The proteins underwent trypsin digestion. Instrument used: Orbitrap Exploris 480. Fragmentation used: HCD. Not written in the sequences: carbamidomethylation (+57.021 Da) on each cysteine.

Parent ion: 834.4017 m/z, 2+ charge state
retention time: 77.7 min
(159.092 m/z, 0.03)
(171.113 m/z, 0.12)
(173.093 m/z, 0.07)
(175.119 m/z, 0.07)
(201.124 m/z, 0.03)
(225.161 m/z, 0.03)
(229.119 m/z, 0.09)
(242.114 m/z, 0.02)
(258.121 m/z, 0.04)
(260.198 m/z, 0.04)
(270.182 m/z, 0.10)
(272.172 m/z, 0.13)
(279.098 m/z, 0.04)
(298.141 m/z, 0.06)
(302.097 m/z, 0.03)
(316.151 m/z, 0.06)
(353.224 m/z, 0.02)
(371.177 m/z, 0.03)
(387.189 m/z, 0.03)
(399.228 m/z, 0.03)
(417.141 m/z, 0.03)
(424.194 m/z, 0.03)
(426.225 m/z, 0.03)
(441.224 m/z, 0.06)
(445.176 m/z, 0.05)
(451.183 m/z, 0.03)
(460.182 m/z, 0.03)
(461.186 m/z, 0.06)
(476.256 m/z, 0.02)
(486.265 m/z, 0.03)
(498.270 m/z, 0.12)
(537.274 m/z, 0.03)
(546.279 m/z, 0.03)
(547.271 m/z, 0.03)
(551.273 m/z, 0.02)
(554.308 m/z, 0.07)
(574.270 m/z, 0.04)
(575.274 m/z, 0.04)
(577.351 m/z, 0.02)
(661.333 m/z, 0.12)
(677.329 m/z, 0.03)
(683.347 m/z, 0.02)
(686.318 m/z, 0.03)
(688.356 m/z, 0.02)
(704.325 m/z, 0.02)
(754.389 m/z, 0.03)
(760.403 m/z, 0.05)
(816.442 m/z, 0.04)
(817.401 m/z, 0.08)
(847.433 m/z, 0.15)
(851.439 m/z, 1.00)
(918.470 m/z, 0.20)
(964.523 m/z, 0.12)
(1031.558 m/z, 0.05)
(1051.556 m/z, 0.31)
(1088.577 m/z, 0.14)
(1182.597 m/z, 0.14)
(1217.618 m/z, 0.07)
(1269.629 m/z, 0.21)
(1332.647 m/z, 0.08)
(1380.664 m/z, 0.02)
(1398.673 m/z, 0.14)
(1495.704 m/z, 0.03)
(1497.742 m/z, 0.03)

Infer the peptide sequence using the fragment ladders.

The precursor at m/z 834.4017 with charge 2+ has a neutral mass of 1666.789 Da.

Series: y; read from: C-terminus; start: water plus a proton (19.018):
y1 175.119: +156.101 = R
y2 272.172: +97.053 = P
y4 498.270: +226.098 = tentatively E + P, order unknown
y5 661.333: +163.063 = Y
y6 760.403: +99.070 = V
y7 847.433: +87.030 = S
y8 918.470: +71.037 = A
y9 1031.558: +113.088 = L/I
y10 1088.577: +57.019 = G
y11 1217.618: +129.041 = E
y12 1332.647: +115.029 = D
y13 1495.704: +163.057 = Y
From the last y ion to the whole peptide (MH+): 172.09 = tentatively A + T, order unknown

The b ions, taken from the N-terminus, build up from a proton (1.007):
b2 173.093: +172.086 = tentatively A + T, order unknown
b4 451.183: +278.090 = tentatively D + Y, or F + M, or M + M(+15.99), order unknown

These singly charged ions give only part of the sequence: [172.086 Da]YDEGLASVY[226.098 Da]PR. Leu and Ile weigh the same, so both are written L.

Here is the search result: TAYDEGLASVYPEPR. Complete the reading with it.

TA accounts for the 172.086 gap (calc. 172.085).
PE accounts for the 226.098 gap (calc. 226.095).
The peptide's calculated mass is 1666.784 Da.

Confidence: 99%
Assigned peaks: 173.093 b2+, 175.119 y1+, 272.172 y2+, 302.097 internal DEG, 451.183 b4+, 498.270 y4+, 661.333 y5+, 760.403 y6+, 847.433 y7+, 918.470 y8+, 1031.558 y9+, 1088.577 y10+, 1217.618 y11+, 1332.647 y12+, 1495.704 y13+
Probable second peptide in the scan: GIVESMSIPAEIHER/2 at m/z 834.43, with 171.113 b2+, 270.182 b3+, 399.228 b4+, 441.224 y3+, 554.308 y4+, 683.347 y5+, 704.325 b7+, 754.389 y6+, 851.439 y7+, 964.523 y8+, 1051.556 y9+, 1182.597 y10+, 1269.629 y11+, 1398.673 y12+, 1497.742 y13+